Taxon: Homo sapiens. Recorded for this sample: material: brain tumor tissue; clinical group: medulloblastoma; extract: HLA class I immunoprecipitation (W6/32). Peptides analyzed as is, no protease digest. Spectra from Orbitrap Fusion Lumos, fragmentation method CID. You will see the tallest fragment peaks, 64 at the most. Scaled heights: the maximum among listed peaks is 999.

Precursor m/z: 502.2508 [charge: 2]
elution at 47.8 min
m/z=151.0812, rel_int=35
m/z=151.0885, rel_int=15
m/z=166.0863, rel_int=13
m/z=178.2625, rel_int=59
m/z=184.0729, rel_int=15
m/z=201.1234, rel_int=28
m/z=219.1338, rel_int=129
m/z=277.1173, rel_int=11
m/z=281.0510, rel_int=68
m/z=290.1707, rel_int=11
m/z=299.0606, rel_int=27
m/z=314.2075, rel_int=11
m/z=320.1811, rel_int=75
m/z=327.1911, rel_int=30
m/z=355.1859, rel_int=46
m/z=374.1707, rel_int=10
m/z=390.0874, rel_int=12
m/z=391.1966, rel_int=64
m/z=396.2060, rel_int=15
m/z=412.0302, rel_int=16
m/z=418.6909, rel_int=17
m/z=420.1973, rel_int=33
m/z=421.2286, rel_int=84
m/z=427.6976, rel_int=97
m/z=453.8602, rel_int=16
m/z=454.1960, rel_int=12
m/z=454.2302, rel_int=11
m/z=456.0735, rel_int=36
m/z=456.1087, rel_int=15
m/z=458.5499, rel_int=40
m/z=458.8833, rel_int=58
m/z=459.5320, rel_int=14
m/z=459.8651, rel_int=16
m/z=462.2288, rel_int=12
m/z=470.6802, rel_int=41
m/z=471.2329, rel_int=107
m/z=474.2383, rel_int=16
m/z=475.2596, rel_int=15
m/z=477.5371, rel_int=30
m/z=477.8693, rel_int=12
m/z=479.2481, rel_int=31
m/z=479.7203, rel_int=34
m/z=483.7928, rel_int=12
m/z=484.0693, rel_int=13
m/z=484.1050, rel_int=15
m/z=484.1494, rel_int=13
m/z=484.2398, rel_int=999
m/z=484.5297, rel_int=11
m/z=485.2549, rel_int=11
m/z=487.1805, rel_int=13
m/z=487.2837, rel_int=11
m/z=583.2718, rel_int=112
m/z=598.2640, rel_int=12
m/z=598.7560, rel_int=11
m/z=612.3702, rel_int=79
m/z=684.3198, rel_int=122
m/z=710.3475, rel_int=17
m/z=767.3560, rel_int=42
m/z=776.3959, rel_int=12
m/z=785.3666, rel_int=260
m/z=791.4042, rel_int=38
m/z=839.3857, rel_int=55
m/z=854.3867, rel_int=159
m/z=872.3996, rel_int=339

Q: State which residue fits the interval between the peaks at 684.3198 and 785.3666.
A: The interval measures 101.0468 and matches threonine (T), residue mass 101.0477.

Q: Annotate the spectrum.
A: 201.1234 = y(2)-H2O, 219.1338 = y(2), 320.1811 = y(3), 421.2286 = y(4), 454.2302 = b(4), 583.2718 = b(5), 684.3198 = b(6), 767.3560 = b(7)-H2O, 785.3666 = b(7), 854.3867 = b(8)-H2O, 872.3996 = b(8)

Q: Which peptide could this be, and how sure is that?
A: IPDQETTSL (prob. 0.99)

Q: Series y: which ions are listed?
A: y2, y3 and y4.

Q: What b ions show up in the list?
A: b4, b5, b6, b7 and b8.